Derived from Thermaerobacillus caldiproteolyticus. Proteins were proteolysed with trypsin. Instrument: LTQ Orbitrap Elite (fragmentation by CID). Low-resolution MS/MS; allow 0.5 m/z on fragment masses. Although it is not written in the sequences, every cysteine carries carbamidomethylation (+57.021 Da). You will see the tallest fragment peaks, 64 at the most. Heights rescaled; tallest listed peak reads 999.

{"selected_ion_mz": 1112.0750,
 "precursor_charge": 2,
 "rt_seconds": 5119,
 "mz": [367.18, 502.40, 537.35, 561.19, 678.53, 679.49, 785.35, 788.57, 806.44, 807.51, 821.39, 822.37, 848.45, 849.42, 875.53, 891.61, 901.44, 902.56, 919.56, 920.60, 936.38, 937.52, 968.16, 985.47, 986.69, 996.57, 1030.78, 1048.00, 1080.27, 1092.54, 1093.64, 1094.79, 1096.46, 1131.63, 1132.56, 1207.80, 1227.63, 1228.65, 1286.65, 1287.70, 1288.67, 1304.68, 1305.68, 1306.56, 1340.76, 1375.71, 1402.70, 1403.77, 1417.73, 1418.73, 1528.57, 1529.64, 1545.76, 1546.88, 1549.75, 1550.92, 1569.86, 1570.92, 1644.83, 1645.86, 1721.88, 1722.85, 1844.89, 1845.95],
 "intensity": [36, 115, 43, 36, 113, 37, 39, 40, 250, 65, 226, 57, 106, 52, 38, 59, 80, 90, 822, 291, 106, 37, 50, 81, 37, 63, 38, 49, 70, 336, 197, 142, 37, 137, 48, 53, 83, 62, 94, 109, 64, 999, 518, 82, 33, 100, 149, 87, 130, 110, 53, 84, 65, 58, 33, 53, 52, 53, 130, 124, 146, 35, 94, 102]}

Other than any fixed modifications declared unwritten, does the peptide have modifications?
No, there is none to report.

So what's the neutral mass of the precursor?
It comes to 2222.135 Da, via (m/z − 1.00728) × 2.

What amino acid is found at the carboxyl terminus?
That is lysine (K).

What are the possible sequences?
HAGISIVQIPDGVDFGDGNIAK
Match probability: 0.99

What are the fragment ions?
502.40	y5
561.19	b6-H2O
678.53	b7
679.49	b7 iso1
788.57	b8-H2O
806.44	b8
807.51	b8 iso1
821.39	y8
822.37	y8 iso1
891.61	a9
901.44	b9-H2O
902.56	b9-NH3
919.56	b9
920.60	b9 iso1
936.38	y9
937.52	y9 iso1
1092.54	y11
1093.64	y11 iso1
1131.63	b11
1132.56	b11 iso1
1286.65	y13-H2O
1287.70	b13
1288.67	b13 iso1
1304.68	y13
1305.68	y13 iso1
1402.70	b14
1403.77	b14 iso1
1417.73	y14
1418.73	y14 iso1
1545.76	y15
1546.88	y15 iso1
1549.75	b15
1644.83	y16
1645.86	y16 iso1
1721.88	b17
1722.85	b17 iso1
1844.89	y18
1845.95	y18 iso1

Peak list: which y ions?
y5, y8, y9, y11, y13, y14, y15, y16 and y18.

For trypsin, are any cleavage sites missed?
Missed sites: 0.

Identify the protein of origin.
Mannitol-specific phosphotransferase enzyme IIA component (HNR31_002913, A0A7V9Z8X9), residues 75 to 96.